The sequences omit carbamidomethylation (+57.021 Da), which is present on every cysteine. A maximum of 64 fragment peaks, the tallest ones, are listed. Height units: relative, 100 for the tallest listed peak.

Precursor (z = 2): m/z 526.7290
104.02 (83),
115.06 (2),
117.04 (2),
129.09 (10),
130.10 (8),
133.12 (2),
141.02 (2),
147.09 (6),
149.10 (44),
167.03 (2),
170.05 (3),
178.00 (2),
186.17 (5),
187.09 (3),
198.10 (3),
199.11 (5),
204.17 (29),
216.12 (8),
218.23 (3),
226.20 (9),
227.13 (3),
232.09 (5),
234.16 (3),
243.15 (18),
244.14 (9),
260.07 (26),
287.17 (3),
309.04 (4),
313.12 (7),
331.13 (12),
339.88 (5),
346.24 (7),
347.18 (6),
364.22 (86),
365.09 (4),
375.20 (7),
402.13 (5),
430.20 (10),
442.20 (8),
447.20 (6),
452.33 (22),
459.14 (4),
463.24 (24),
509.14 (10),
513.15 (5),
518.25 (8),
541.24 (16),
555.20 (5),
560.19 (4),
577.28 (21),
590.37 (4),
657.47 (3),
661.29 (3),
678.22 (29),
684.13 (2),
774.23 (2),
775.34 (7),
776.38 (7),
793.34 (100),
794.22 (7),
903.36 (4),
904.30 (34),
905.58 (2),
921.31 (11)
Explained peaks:
ion	m/z
y1 +K	147.09
y2 +G	204.17
y3 +C	364.22
y4 +V	463.24
y5 +N	577.28
y6 +T	678.22
y7 +D	793.34
y8 +Q	921.31
b2 +MQ	260.07
b3 +D	375.20
y1-H2O	129.09
y2-H2O	186.17
y3-H2O	346.24
y5-NH3	560.19
y7-H2O	775.34
y8-H2O	903.36
y8-H2O^2	452.33
b2-NH3	243.15
b4-NH3	459.14
y3+i	365.09
y7+i	794.22
ID: MQDTNVCGK [firm]
Explained intensity: 54%
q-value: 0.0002
Precursor neutral mass: 1051.443 Da
Stretches of unproven order: none

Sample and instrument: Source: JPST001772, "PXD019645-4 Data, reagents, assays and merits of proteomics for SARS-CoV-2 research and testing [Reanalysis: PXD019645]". Digest: trypsin. MS used: Orbitrap Fusion Lumos. Fragment masses are of low resolution, good to about 0.5 m/z.